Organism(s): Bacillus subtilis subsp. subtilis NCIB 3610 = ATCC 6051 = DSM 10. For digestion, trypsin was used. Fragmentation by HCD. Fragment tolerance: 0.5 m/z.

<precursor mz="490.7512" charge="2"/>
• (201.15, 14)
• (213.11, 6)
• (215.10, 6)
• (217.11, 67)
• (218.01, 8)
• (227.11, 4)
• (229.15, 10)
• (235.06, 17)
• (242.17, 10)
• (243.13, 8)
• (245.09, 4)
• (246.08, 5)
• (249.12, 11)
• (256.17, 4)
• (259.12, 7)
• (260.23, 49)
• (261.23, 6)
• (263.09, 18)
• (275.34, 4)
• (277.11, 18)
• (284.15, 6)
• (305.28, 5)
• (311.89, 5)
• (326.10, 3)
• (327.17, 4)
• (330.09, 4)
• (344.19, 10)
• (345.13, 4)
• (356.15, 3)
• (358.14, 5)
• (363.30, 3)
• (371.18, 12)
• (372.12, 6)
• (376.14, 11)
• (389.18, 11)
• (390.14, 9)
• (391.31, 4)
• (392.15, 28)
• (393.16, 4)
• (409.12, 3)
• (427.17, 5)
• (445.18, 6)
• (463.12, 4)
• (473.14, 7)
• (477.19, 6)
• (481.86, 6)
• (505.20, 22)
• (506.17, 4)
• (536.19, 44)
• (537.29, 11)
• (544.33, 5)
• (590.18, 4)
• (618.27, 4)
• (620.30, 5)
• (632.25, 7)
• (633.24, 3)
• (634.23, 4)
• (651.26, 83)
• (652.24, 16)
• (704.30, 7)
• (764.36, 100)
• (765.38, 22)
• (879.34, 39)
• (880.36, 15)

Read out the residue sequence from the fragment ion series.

The precursor sits at m/z 490.7512 with charge 2+, so the neutral mass is 979.488 Da.

y-ion ladder, read starting at the C-terminus, from H2O plus a proton (19.018):
y2 260.23: +241.21 = a gap, perhaps K/Q + L/I
y3 389.18: +128.95 = E
y4 536.19: +147.01 = F
y5 651.26: +115.07 = D
y6 764.36: +113.10 = L/I
y7 879.34: +114.98 = D
Last y -> MH+ (whole peptide): 101.16 = T

Starting from a proton (1.007), the b series reads from the N-terminus:
b2 217.11: +216.10 = a gap, perhaps D + T, or E + S
b3 330.09: +112.98 = L/I
b4 445.18: +115.09 = D

The steps fix TDLDFE[241.21 Da], where a mass stands for residues that they leave open. Mass does not tell L from I, so L stands for either.

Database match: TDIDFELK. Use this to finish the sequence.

The gap of 241.21 is LK, calculated 241.179.
The peptide's calculated mass is 979.486 Da.

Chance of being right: 99%
Peak assignments:
  260.23 y2
  389.18 y3
  536.19 y4
  651.26 y5
  764.36 y6
  879.34 y7
  217.11 b2
  330.09 b3
  445.18 b4
  242.17 y2-H2O
  371.18 y3-H2O
  634.23 y5-NH3
  427.17 b4-H2O
  537.29 y4 13C
  652.24 y5 13C
  765.38 y6 13C
  880.36 y7 13C